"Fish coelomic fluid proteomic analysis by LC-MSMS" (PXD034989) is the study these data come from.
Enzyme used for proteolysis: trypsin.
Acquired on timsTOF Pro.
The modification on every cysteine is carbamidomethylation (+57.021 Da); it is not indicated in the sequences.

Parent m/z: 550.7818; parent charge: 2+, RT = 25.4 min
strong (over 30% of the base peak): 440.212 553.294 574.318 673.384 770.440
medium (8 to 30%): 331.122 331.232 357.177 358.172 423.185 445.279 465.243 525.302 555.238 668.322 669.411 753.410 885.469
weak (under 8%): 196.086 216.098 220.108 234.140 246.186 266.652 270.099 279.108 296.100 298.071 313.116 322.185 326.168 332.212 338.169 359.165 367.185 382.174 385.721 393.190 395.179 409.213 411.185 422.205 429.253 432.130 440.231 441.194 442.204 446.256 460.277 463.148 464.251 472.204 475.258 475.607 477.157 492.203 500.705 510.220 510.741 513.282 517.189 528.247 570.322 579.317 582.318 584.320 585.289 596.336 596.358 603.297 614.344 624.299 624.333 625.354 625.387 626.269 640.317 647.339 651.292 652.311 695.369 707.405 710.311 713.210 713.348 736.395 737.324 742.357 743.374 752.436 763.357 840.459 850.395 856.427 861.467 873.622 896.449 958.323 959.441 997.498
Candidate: SQDPVENIAK
ID confidence: 99%
Alternatives: none
Cleavages seen: 6 of 9
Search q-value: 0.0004
Measured neutral mass: 1099.549 Da
Explained peaks: [(331.232, "y3"), (445.279, "y4"), (574.318, "y5"), (673.384, "y6"), (770.440, "y7"), (385.721, "y7++"), (885.469, "y8"), (216.098, "b2"), (331.122, "b3"), (752.436, "y7-H2O"), (753.410, "y7-NH3"), (313.116, "b3-H2O"), (510.220, "b5-NH3"), (326.168, "internal-PVE"), (357.177, "internal-ENI"), (440.212, "internal-QDPV"), (441.194, "internal-DPVE"), (553.294, "internal-PVENI"), (624.333, "internal-PVENIA")]